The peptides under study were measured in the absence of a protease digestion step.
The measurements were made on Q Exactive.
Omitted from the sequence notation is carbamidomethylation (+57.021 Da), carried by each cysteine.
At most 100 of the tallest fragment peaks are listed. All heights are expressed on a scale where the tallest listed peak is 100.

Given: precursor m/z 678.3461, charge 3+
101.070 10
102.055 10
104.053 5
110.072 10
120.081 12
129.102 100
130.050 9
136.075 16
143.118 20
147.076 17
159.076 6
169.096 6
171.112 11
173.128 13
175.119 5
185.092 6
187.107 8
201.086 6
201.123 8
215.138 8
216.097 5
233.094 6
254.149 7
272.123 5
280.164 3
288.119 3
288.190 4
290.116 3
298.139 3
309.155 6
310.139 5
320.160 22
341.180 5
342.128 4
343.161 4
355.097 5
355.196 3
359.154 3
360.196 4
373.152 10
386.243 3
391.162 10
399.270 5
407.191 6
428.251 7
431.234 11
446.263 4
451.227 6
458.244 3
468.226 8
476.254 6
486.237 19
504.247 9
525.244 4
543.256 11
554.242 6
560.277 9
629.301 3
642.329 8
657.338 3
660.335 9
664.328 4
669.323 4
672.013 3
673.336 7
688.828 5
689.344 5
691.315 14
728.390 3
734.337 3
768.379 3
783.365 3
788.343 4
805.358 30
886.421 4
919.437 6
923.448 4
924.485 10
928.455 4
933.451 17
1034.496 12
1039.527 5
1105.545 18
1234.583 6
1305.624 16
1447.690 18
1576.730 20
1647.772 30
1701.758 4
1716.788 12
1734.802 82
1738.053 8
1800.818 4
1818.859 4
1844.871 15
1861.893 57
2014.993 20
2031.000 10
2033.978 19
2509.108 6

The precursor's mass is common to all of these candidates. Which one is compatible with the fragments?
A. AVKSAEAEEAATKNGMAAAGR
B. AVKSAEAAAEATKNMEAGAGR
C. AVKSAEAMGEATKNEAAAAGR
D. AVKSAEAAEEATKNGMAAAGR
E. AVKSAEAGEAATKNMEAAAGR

Pick B, AVKSAEAAAEATKNMEAGAGR.

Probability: 90%
Matched peaks: 102.055 (imm. E), 104.053 (imm. M), 143.118 (a2), 171.112 (b2), 175.119 (y1), 272.123 (internal AEA), 288.119 (internal SAE), 343.161 (internal AEAA), 359.154 (internal SAEA), 360.196 (y4), 386.243 (b4), 431.234 (y5), 543.256 (y6-NH3), 560.277 (y6), 688.828 (y14^2), 691.315 (y7), 728.390 (b8), 788.343 (y8-NH3), 805.358 (y8), 923.448 (y19-NH3^2), 933.451 (y9), 1034.496 (y10), 1105.545 (y11), 1234.583 (y12), 1305.624 (y13), 1447.690 (y15), 1576.730 (y16), 1647.772 (y17), 1716.788 (y18-H2O), 1734.802 (y18), 1844.871 (y19-H2O)